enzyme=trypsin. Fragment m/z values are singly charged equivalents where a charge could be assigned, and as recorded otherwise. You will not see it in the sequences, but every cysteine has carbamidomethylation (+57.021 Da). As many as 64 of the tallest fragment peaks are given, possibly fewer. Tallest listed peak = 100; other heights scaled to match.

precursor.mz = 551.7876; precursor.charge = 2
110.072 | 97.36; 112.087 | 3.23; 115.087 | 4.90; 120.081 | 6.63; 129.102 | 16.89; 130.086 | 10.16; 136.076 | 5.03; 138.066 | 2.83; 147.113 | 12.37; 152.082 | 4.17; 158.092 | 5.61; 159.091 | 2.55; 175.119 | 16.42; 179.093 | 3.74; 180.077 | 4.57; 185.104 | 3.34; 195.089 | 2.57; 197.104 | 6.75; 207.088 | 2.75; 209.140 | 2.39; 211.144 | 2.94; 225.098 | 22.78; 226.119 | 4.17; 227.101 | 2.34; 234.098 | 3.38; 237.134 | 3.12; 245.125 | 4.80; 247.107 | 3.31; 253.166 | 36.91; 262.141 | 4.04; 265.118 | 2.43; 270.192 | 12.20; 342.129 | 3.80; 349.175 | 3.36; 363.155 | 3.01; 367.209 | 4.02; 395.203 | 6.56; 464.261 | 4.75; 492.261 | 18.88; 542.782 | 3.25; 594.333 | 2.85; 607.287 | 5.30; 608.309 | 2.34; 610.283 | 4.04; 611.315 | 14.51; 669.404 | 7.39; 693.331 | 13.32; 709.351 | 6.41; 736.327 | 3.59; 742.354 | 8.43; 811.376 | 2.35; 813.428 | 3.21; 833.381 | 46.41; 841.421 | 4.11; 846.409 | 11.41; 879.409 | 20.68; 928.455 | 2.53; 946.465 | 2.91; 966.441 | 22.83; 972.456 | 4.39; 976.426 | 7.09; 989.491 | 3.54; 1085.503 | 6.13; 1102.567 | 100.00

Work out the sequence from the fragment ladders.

The 2+ precursor at m/z 551.7876 corresponds to a neutral mass of 1101.561 Da.

We read the y series from the C-terminus, starting from water plus a proton (19.018):
y1 175.119: +156.101 = R
y ion 492.261: +317.142 = residues left unassigned
y ion 607.287: +115.026 = D
y ion 736.327: +129.040 = E
y ion 833.381: +97.054 = P
y ion 989.491: +156.110 = R
Last y ion to whole peptide (MH+): 113.08 = L/I

b series, read from the N-terminus, starting from a proton (1.007):
b2 270.192: +269.185 = a mass that would fit L/I + R
b ion 611.315: +341.123 = residues left unassigned
b ion 742.354: +131.039 = M
b ion 841.421: +99.067 = V
b ion 928.455: +87.034 = S
What is left from the last b ion to MH+ less water: 156.10 = R

Matched to LRPEDMVSR, 1101.560 Da calc. The ladders do not distinguish L from I.

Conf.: almost certain, 99%
Ions assigned: p 1102.567, y7 833.381, b2-NH3 253.166, y4 492.261, y1 175.119, b5 611.315, b2 270.192, b6 742.354, y1-NH3 158.092, y5 607.287, y2-NH3 245.125, y8-NH3 972.456, b7 841.421, internal-PED 342.129, y6 736.327, y8 989.491, p-H2O^2 542.782, imm. R-NH3 112.087, a7 813.428, b8 928.455